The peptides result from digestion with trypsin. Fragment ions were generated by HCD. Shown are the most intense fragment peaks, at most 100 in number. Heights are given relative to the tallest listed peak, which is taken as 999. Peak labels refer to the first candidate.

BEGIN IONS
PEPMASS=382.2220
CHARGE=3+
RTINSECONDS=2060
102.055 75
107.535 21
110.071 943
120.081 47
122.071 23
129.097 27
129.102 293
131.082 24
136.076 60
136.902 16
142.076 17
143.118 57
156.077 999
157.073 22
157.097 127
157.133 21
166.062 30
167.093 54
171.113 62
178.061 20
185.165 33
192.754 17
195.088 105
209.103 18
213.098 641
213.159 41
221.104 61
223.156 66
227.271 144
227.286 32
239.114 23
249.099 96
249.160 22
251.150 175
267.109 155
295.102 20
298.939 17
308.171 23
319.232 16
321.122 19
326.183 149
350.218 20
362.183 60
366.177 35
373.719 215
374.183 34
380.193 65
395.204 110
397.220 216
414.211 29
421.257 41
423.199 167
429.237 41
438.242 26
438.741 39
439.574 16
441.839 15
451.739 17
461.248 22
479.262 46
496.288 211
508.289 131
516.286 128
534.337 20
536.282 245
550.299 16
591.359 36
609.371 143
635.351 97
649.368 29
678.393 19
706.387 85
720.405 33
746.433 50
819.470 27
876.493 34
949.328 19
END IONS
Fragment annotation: 156.08: y1+; 213.10: y2+; 326.18: y3+; 397.22: y4+; 496.29: y5+; 609.37: y6+; 746.43: y7+; 373.72: y7++; 438.24: y8++; 516.29: y10++; 171.11: b2+; 536.28: b5+; 649.37: b6+; 819.47: b8+; 195.09: y2-H2O+; 308.17: y3-H2O+; 429.24: y8-H2O++; 143.12: a2+; 508.29: a5+; 129.10: int GV-CO; 157.10: int GV; 185.17: int LV-CO; 213.16: int LV; 223.16: int HL-CO; 239.11: int EH-CO; 249.10: int EH-H2O; 251.15: int HL; 267.11: int EH; 350.22: int HLV; 362.18: int EHL-H2O; 366.18: int VEH; 380.19: int EHL; 421.26: int HLVA; 423.20: int GVEH; 479.26: int VEHL; 102.06: imm E; 110.07: imm H
Leading candidate: LGVEHLVALGH
Match confidence: 99%
Runners-up: none
Error: +3.6 ppm | Backbone bonds with an ion: 10 of 10 | Neutral mass: 1143.644 Da | Cleavage: one end was not made by the enzyme | Residues the ladder does not order: none